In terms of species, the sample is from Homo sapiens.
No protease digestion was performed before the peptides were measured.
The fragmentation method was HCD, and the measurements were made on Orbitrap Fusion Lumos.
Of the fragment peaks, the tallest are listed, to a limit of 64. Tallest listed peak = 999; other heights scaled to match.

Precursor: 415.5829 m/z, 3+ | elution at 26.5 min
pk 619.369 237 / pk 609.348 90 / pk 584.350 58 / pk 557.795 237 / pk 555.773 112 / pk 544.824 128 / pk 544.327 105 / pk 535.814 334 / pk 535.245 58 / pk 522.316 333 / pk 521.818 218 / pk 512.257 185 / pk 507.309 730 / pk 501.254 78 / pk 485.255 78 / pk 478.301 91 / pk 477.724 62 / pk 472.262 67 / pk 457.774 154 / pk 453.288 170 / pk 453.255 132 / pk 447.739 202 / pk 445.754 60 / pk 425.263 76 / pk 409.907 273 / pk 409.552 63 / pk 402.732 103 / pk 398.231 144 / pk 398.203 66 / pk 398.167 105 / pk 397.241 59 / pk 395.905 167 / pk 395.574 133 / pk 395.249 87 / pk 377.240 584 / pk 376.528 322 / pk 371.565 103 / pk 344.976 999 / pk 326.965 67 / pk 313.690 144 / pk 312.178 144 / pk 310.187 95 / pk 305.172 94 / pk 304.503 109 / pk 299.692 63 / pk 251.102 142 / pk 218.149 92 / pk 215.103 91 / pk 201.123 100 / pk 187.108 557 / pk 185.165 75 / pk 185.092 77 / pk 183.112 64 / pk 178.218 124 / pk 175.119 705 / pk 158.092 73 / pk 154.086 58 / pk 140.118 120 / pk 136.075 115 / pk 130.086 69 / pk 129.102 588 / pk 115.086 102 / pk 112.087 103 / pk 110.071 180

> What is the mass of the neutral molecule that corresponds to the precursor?
That works out to 1243.727 Da: (m/z − 1.00728) × 3.

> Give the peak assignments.
* 110.071 = imm. H
* 112.087 = imm. R-NH3
* 158.092 = y1-NH3+
* 175.119 = y1+
* 187.108 = a2+
* 215.103 = b2+
* 310.187 = y5++
* 312.178 = y2+
* 313.690 = b5++
* 377.240 = y9+++
* 409.907 = precursor-NH3+++
* 425.263 = y3+
* 457.774 = y7-NH3++
* 507.309 = y8-NH3++
* 522.316 = y4+
* 535.814 = b9++
* 609.348 = b5-NH3+
* 619.369 = y5+

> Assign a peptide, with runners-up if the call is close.
DVVRRPPIHR 0.99